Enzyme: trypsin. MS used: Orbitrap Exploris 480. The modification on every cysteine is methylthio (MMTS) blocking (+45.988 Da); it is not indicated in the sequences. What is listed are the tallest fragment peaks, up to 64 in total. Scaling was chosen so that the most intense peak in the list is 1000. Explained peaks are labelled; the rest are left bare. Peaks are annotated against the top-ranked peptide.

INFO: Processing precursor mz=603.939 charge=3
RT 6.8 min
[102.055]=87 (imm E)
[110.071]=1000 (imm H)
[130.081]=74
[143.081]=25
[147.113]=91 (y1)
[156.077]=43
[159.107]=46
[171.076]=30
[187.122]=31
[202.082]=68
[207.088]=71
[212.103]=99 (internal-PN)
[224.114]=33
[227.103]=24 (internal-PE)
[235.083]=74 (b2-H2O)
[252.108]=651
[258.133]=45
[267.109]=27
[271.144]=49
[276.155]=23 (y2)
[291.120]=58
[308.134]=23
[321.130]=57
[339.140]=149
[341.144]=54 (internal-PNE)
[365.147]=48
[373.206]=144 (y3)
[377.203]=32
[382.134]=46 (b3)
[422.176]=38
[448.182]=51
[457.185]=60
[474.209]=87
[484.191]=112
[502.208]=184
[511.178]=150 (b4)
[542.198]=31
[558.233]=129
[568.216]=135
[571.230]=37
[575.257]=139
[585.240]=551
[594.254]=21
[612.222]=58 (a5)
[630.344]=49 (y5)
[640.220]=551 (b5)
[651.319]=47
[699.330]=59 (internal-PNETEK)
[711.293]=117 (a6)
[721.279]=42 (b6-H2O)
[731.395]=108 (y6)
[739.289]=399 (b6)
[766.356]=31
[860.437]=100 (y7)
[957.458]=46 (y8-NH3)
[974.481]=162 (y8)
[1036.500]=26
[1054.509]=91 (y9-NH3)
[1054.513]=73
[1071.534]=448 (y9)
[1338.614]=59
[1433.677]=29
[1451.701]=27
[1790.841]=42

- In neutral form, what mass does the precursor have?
  1808.795 Da = 3 × (m/z − 1.00728).

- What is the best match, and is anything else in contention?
  HDEEEVPNETEKPEK [90%]

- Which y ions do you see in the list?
  y1, y2, y3, y5, y6, y7, y8 and y9.

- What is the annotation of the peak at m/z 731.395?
  The identity of the m/z 731.395 peak is y6: the last 6 residues (TEKPEK), charge 1+.

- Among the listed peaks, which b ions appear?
  b3, b4, b5 and b6.

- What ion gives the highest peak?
  m/z 110.071 represents imm H, namely the immonium ion of histidine.